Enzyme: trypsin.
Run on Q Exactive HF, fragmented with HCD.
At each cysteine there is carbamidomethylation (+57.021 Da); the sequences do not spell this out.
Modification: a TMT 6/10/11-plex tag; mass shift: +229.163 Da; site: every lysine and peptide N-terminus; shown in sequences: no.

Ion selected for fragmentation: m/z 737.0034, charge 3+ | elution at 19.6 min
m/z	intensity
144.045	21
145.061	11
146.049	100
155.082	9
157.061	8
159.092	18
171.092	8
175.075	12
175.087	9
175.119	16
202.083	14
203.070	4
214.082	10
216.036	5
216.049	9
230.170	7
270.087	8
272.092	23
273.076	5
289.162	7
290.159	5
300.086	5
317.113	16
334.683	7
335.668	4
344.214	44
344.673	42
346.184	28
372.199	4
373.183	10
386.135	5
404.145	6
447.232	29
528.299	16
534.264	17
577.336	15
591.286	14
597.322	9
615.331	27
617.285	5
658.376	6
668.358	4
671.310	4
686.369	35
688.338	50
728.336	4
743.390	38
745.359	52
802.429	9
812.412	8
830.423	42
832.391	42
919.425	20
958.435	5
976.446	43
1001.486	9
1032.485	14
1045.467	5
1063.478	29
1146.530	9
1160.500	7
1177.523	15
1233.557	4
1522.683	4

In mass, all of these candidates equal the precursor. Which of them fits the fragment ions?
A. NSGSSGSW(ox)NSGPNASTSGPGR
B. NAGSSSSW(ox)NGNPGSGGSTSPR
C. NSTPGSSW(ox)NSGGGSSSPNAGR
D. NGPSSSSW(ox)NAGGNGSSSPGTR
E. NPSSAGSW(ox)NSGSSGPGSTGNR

NPSSAGSW(ox)NSGSSGPGSTGNR, option E.

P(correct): 90%
Fragment ions: internal-GS at 145.061 | internal-GP at 155.082 | immonium W at 159.092 | y1 at 175.119 | internal-NS at 202.083 | cleaved tag at 230.170 | y2 at 289.162 | y7-H2O 2+ at 335.668 | b1 at 344.214 | y7 2+ at 344.673 | y3 at 346.184 | y8 2+ at 373.183 | y4 at 447.232 | b3 at 528.299 | y5 at 534.264 | y6 at 591.286 | b4-H2O at 597.322 | b4 at 615.331 | a5 at 658.376 | b5-H2O at 668.358 | y7-NH3 at 671.310 | b5 at 686.369 | y7 at 688.338 | y8-NH3 at 728.336 | b6 at 743.390 | y8 at 745.359 | a7 at 802.429 | b7-H2O at 812.412 | b7 at 830.423 | y9 at 832.391 | y10 at 919.425 | y11-H2O at 958.435 | y11 at 976.446 | y12-H2O at 1045.467 | y12 at 1063.478 | b9 at 1146.530 | y13-NH3 at 1160.500 | y13 at 1177.523